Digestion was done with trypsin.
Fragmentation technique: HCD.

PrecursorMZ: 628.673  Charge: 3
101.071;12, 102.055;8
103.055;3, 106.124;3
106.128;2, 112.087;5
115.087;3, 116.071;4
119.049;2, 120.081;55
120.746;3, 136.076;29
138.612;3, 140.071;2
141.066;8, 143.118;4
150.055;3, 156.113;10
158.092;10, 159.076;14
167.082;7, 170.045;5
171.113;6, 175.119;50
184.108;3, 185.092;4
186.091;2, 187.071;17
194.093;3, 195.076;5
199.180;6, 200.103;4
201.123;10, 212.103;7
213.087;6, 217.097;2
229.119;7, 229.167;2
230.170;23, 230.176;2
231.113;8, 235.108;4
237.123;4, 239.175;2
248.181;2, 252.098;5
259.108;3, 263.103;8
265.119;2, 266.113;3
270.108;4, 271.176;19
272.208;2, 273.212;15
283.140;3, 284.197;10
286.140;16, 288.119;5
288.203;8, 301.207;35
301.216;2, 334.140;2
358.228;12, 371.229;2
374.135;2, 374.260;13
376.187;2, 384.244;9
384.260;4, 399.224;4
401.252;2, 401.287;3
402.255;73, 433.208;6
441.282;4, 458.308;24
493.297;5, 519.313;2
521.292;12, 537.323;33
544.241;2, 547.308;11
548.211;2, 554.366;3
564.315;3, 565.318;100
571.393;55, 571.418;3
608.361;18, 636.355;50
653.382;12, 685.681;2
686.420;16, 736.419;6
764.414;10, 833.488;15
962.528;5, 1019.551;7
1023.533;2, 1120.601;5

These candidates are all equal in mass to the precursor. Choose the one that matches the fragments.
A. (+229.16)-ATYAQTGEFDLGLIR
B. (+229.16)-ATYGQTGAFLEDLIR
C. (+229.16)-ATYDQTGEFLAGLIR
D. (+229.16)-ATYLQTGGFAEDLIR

Answer: A
How many b and y ions does each candidate match? 15 for A, 6 for B, 7 for C and 6 for D.

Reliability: 0.99
Ions assigned:
565.32,b3
402.26,b2
571.39,y5
120.08,immonium F
636.36,b4
175.12,y1
301.21,b1
537.32,a3
136.08,immonium Y
458.31,y4
230.17,whole tag
271.18,y2-17
608.36,a4
187.07,int(GE)
286.14,int(DLG)
686.42,y6
273.21,a1
833.49,y7
159.08,int(TG)
374.26,a2
101.07,immonium Q
547.31,b3-18
201.12,int(DL-28)
764.41,b5
158.09,y1-17
284.20,int(LGL)
384.24,b2-18
288.20,y2
102.06,immonium E
141.07,int(TG-18)
263.10,int(FD)
1019.55,y9
229.12,int(DL)
171.11,int(LG)
736.42,a5
433.21,int(FDLG)
1120.60,y10
288.12,int(TGE)
112.09,immonium R-17
962.53,y8
143.12,int(LG-28)
441.28,y4-17
270.11,int(TGE-18)
200.10,int(AQ)
235.11,int(YA)
237.12,int(TY-28)
384.26,y3-17
399.22,int(DLGL)
401.29,y3
554.37,y5-17
376.19,int(FDL)
334.14,int(GEF)
265.12,int(TY)